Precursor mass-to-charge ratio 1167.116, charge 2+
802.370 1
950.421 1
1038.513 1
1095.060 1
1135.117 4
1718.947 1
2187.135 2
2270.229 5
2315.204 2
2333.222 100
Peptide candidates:
1. M(ox)PLATSTDHGHNLQTVQLLIK (confidence 60%)
Peak labels:
802.370 1 b15-NH3(2+)
950.421 1 unassigned
1038.513 1 unassigned
1095.060 1 unassigned
1135.117 4 precursor-CH4SO(2+)
1718.947 1 unassigned
2187.135 2 b20
2270.229 5 unassigned
2315.204 2 unassigned
2333.222 100 precursor

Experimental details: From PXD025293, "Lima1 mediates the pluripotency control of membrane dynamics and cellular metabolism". The sample analysed here came from Mus musculus. Experimental condition: treatment: proximity-dependent biotinylation of Lima1 interactors; extract: anti-biotin antibody enrichment of biotinylated peptides. Cleavage enzyme: trypsin. Note that the instrument was timsTOF Pro. Fragment m/z values are singly charged equivalents where a charge could be assigned, and as recorded otherwise.